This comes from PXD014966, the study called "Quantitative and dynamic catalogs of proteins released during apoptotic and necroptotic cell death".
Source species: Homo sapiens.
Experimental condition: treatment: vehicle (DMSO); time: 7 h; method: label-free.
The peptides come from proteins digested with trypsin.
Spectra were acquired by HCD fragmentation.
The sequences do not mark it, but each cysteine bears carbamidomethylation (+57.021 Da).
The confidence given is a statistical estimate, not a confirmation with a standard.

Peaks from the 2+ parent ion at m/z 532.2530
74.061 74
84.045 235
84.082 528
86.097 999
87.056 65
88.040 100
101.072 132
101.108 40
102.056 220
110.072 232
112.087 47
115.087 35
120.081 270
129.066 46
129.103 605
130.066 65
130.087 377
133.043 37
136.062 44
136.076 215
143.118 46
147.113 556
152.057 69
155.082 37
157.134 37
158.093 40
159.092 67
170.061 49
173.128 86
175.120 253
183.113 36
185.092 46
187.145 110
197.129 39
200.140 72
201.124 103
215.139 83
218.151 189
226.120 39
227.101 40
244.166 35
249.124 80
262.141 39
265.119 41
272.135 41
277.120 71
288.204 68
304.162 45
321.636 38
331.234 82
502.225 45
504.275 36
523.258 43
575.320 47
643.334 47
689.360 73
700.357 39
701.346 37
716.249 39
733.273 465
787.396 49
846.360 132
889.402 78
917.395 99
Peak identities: Imm-K-17 84.082; Imm-L/I 86.097; Imm-D 88.040; Imm-K 101.108; Imm-R-17 112.087; y1-18 129.103; y1-17 130.087; Imm-C(cam) 133.043; y1 147.113; Imm-W 159.092; y2-18 200.140; y2-17 201.124; y2 218.151; b2 272.135; y3 331.234; b5-17 716.249; b5 733.273; b6 846.360; a7 889.402; b7 917.395
Rank 1: RDWCDLAK
Confidence in the match: probable
Mods: only the fixed ones
Chemical formula: C45H70N14O14S
Theoretical neutral mass: 1062.4917 Da
Share of listed intensity explained: 57%
Source protein: DNA polymerase alpha catalytic subunit (POLA1, P09884)
Organism: Homo sapiens
Precursor neutral mass: 1062.491 Da